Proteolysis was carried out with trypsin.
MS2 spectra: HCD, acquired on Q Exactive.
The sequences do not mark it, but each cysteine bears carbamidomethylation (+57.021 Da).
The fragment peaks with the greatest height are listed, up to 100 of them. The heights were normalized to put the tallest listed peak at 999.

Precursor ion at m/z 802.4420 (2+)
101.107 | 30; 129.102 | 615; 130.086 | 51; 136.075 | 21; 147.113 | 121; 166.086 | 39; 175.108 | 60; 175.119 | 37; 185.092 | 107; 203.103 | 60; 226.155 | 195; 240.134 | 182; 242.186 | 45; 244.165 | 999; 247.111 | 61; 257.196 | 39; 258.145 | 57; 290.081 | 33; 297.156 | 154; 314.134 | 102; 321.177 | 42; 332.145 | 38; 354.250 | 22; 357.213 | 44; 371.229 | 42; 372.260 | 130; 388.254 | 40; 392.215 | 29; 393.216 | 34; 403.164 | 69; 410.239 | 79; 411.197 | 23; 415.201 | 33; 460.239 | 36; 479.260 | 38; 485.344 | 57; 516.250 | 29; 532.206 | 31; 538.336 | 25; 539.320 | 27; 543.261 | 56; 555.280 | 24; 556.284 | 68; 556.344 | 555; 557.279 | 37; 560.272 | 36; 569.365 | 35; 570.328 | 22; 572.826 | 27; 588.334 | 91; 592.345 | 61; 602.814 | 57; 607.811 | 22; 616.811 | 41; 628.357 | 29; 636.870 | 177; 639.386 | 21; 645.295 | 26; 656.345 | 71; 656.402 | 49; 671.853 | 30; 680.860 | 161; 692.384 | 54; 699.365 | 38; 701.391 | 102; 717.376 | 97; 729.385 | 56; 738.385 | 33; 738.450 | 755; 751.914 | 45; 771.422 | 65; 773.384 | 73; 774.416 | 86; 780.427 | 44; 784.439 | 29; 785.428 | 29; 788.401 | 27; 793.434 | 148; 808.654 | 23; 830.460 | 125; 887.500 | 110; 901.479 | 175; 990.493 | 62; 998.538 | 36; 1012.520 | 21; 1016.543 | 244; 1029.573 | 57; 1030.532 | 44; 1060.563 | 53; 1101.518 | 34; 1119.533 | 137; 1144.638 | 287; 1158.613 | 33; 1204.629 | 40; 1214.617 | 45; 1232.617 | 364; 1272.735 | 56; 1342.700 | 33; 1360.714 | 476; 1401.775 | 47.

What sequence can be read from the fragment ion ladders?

Precursor (2+) at m/z 802.4420: neutral mass 1602.869 Da.

For the y series, read from the C-terminus and start from water plus a proton (19.018):
y1 147.113: +128.095 = K
y2 244.165: +97.052 = P
y3 372.260: +128.095 = K
y4 485.344: +113.084 = L/I
y6 774.416: +289.072 = possibly C(+57.02) + E
y7 887.500: +113.084 = L/I
y8 1016.543: +129.043 = E
y9 1144.638: +128.095 = K
y10 1272.735: +128.097 = K
y11 1401.775: +129.040 = E
Interval from the last y ion to the full peptide (MH+): 202.10 = maybe T + T

b-ion ladder, read starting at the N-terminus, from a single proton (1.007):
b2 203.103: +202.096 = possibly A + M, or T + T
b3 332.145: +129.042 = E
b4 460.239: +128.094 = K
b5 588.334: +128.095 = K
b6 717.376: +129.042 = E
b7 830.460: +113.084 = L/I
b8 990.493: +160.033 = C(+57.02)
b9 1119.533: +129.040 = E
b10 1232.617: +113.084 = L/I
b11 1360.714: +128.097 = K
Delta mass, final b ion to full peptide (MH+ minus water): 225.15 = possibly K + P

These singly charged ions give only part of the sequence: <202.096>EKKELCELKPK. L is written for L/I.

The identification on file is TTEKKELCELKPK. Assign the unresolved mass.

The gap of 202.096 is TT, calculated 202.095.
Whole peptide: calculated 1602.865 Da, measured 1602.869.

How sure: 99%
Peak assignments: 244.165 y2, 129.102 y1-H2O, 1360.714 b11, 1232.617 b10, 1144.638 y9, 1016.543 y8, 226.155 y2-H2O, 240.134 internal-EK-H2O, 636.870 y10++, 680.860 b11++, 793.434 parent-H2O++, 1119.533 b9, 372.260 y3, 830.460 b7, 147.113 y1, 887.500 y7, 185.092 b2-H2O, 701.391 y11++, 314.134 b3-H2O, 717.376 b6, 588.334 b5, 774.416 y6, 403.164 internal-ELC, 990.493 b8, 175.108 a2, 203.103 b2, 485.344 y4, 258.145 internal-EK, 1272.735 y10, 729.385 b12++, 692.384 y11-H2O++, 130.086 y1-NH3, 1401.775 y11, 242.186 internal-LK, 1214.617 b10-H2O, 751.914 y12++, 371.229 internal-KEL, 616.811 b10++, 1204.629 a10, 257.196 internal-KK, 332.145 b3, 699.365 b6-H2O, 998.538 y8-H2O, 560.272 b9++, 460.239 b4, 1101.518 b9-H2O, 290.081 internal-CE, 1342.700 b11-H2O, 532.206 internal-ELCE, 671.853 b11-H2O++, 101.107 immonium K, 628.357 y10-NH3++, 516.250 internal-LCEL, 572.826 y9++, 570.328 b5-H2O, 354.250 y3-H2O, 607.811 b10-H2O++